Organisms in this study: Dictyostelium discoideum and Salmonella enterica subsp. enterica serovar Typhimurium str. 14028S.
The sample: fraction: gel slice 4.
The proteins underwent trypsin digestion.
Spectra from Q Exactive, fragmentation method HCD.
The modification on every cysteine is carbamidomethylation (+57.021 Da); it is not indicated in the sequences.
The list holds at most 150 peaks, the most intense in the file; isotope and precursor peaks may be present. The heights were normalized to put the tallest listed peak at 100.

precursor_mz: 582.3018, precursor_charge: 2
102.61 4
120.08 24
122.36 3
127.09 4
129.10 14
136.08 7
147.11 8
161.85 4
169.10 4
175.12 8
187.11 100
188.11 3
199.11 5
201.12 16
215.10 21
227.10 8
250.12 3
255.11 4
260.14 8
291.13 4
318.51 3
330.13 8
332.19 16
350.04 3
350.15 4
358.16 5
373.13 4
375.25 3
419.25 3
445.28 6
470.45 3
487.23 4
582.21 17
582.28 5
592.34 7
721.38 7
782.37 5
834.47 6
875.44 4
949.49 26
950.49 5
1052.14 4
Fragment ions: 187.11 a2, 949.49 y8, 120.08 imm. F, 215.10 b2, 332.19 y3, 129.10 y1-H2O, 147.11 y1, 330.13 b3, 721.38 y6, 592.34 y5, 834.47 y7, 445.28 y4, 950.49 y8 isotope, 358.16 DLE internal, 188.11 a2 isotope
Peptide call: DVDLEFLGQK (confident)
PTMs: none
Monoisotopic mass: 1162.5870 Da
Precursor mass error: +1.8 ppm
Bond coverage: 7 of 9
Taxon: Dictyostelium discoideum
Measured neutral mass: 1162.589 Da
Residues the ladder does not order: D1-V2, G8-Q9